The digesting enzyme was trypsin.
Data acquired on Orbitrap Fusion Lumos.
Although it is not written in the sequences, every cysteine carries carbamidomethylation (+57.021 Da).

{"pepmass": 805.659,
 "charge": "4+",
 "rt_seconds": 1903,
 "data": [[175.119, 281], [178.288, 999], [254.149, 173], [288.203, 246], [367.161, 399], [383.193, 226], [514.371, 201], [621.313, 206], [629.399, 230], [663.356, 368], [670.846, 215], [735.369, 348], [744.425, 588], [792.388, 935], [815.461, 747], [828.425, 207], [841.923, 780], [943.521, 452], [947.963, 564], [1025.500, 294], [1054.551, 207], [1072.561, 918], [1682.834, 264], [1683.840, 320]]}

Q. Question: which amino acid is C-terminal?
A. R, arginine.

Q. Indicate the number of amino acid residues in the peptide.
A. Length: 29 residues.

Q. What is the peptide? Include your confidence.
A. ALTYHGPHHVQVENVPDPGVEQADDIILR (0.99)

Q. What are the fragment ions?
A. 175.119 is y1+ | 254.149 is int(PGV) | 288.203 is y2+ | 367.161 is int(PDPG) | 383.193 is int(PGVE) | 514.371 is y4+ | 621.313 is b11++ | 629.399 is y5+ | 663.356 is y12++ | 670.846 is b12++ | 735.369 is b13++ | 744.425 is y6+ | 792.388 is b14++ | 815.461 is y7+ | 841.923 is b15++ | 943.521 is y8+ | 947.963 is b17++ | 1054.551 is y9-H2O+ | 1072.561 is y9+ | 1682.834 is b15+ | 1683.840 is b15+ isotope

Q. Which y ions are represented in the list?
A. y1, y2, y4, y5, y6, y7, y8, y9 and y12.

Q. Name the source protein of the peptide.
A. Uncharacterized zinc-type alcohol dehydrogenase-like protein YbdR (ybdR, P77316), residues 3 to 31.

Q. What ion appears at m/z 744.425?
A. Ion y6+ is the peak at m/z 744.425: the last 6 residues (DDIILR), charge 1+.